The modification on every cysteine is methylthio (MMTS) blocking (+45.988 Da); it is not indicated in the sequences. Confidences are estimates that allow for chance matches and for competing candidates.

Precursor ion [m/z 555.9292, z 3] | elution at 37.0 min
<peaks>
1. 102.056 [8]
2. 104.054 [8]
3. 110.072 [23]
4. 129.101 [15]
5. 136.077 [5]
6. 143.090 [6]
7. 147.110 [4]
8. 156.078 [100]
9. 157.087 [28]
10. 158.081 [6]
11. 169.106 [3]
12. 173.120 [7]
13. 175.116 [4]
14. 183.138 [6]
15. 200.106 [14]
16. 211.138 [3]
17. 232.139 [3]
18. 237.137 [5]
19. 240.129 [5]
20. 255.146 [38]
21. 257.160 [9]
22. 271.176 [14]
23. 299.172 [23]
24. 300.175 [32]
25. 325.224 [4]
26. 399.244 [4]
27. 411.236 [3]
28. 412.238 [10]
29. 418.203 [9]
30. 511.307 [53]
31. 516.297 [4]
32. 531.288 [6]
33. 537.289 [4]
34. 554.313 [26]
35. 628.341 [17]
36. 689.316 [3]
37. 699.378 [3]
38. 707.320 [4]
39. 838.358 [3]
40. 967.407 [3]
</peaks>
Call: KSSESSTMEAPLGEGR, probability 0.90
Formula: C66H112N20O28S | Precursor error: -1.1 ppm | Share of listed intensity explained: 14% | Backbone bonds with an ion: 8 of 15 | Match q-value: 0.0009 | Protein match: STI1/HOP DP domain-containing protein (KY290_002863, A0ABQ7WRA8) | Stretches of unproven order: K1-T7, G13-E14
What each peak is:
102.06,E immonium
104.05,M immonium
175.12,y1
232.14,y2
418.20,y4
531.29,y5
628.34,y6
689.32,b7-18
699.38,y7
707.32,b7
838.36,b8
967.41,b9

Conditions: Organism: Solanum tuberosum. Conditions of this sample: material: tuber tissue. For digestion, trypsin was used. Spectra from Q Exactive.